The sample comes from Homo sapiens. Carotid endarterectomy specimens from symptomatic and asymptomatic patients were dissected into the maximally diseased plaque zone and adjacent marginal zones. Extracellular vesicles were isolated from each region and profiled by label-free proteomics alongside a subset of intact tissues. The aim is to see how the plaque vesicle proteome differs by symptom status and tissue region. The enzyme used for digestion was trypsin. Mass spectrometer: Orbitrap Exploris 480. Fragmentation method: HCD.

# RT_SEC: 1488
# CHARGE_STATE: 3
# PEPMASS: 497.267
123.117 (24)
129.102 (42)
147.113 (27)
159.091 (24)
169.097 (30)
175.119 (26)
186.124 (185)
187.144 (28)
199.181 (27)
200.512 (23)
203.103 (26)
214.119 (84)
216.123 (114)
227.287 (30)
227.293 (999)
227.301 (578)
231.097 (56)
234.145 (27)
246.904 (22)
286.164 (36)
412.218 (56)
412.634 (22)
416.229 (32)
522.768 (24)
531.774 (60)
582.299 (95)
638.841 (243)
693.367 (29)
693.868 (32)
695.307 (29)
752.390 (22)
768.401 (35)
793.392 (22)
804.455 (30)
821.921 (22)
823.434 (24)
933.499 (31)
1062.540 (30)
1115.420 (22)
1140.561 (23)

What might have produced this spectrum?
NVLTEESVVRESK
How sure: very high

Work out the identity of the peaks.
{"129.10": "y1-H2O", "147.11": "y1", "186.12": "a2", "214.12": "b2", "234.15": "y2", "522.77": "y9-H2O 2+", "531.77": "y9 2+", "582.30": "y10 2+", "638.84": "y11 2+", "804.46": "y7", "933.50": "y8", "1062.54": "y9"}

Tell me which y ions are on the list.
y1, y2, y7, y8, y9, y10 and y11.

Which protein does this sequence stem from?
C5a anaphylatoxin chemotactic receptor 1 (C5AR1, P21730), residues 321 to 333.

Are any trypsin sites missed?
The missed-cleavage count is 1, with no cut after R10.